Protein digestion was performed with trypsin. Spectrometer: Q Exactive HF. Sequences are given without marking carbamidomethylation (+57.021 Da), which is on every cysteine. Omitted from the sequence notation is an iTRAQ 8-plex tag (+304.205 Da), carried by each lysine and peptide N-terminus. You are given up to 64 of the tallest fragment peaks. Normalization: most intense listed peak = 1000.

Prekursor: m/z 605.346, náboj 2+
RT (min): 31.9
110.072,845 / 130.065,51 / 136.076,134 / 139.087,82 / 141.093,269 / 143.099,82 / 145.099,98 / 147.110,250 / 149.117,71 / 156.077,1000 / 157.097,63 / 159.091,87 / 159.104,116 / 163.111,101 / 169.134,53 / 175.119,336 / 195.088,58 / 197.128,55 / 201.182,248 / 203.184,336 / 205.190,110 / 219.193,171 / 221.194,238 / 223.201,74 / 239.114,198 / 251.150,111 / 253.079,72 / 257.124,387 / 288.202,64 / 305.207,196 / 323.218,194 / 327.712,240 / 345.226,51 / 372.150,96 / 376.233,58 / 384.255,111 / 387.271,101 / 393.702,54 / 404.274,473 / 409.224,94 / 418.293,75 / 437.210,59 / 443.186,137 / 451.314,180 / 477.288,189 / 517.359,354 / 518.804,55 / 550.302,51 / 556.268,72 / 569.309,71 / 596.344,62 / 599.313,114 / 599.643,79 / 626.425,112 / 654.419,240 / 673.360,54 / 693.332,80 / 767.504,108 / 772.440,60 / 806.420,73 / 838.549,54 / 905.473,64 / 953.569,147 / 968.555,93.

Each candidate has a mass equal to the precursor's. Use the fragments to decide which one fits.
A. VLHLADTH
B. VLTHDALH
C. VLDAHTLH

A. For the b and y ions, the match counts are 15 for A, 5 for B and 5 for C.

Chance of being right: 0.99
Fragment assignments: 156.077 (y1), 257.124 (y2), 372.150 (y3), 443.186 (y4), 556.268 (y5), 693.332 (y6), 806.420 (y7), 404.274 (b1), 517.359 (b2), 654.419 (b3), 767.504 (b4), 384.255 (b4²⁺), 838.549 (b5), 953.569 (b6), 477.288 (b6²⁺), 239.114 (y2-H2O), 518.804 (b7-H2O²⁺), 626.425 (a3), 596.344 (precursor-H2O²⁺), 251.150 (internal-LH), 437.210 (internal-HLAD), 110.072 (immonium H)